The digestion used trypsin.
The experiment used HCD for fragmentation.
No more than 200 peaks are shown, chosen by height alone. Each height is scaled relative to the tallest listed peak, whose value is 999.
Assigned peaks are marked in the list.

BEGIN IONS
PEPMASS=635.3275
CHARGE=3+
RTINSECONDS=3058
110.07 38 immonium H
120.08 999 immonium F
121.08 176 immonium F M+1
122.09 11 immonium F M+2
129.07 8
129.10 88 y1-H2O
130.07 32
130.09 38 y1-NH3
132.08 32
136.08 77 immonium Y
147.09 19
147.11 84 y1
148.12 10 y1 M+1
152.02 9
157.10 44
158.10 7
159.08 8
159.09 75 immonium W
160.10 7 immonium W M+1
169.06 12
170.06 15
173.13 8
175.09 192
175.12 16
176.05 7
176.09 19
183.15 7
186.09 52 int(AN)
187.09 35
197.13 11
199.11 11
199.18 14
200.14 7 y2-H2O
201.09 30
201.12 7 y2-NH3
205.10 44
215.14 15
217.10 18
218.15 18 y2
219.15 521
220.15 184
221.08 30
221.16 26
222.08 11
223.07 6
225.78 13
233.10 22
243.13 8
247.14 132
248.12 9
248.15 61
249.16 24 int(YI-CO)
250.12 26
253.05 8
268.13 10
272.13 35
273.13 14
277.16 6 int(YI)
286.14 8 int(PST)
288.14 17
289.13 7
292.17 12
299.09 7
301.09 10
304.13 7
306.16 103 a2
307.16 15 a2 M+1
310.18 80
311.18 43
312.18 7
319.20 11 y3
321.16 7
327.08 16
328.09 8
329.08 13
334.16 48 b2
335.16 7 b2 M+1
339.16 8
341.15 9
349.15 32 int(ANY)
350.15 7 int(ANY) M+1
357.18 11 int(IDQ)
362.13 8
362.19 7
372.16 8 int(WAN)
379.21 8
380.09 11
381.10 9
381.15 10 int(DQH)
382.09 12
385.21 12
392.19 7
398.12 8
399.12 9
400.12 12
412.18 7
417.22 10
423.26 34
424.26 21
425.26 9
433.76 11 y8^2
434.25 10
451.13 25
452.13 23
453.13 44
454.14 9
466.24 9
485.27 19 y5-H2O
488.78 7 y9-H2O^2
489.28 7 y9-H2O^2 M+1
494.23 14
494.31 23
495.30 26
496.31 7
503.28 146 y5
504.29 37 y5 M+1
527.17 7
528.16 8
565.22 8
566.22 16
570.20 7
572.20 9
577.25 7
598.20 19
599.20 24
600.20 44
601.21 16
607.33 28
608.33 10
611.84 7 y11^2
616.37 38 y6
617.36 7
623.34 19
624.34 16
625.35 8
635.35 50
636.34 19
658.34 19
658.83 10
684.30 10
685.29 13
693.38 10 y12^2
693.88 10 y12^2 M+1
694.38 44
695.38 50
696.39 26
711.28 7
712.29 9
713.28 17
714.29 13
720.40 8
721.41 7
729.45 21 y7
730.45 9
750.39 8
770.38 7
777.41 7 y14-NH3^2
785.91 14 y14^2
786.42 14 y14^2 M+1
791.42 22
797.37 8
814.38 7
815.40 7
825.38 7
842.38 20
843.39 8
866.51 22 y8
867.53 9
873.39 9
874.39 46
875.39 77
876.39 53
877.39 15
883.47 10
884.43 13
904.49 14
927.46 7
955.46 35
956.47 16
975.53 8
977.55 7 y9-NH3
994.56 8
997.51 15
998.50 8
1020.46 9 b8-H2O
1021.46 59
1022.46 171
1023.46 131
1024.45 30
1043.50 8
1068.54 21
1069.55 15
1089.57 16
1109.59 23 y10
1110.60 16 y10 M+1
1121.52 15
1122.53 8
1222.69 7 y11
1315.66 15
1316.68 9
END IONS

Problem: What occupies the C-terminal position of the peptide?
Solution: K, lysine.

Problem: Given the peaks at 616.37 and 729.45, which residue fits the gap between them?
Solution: They sit 113.08 apart, and that matches leucine or isoleucine (L/I) (residue mass 113.08).

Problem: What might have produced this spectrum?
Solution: FWANYIDQHLIPSTAK
Estimated probability: 95%

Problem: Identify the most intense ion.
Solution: The peak at m/z 120.08 is immonium F: the immonium ion of phenylalanine.

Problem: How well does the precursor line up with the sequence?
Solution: m/z (calc) = 635.3282; error = -1.1 ppm.

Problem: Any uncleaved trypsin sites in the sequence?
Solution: It has none.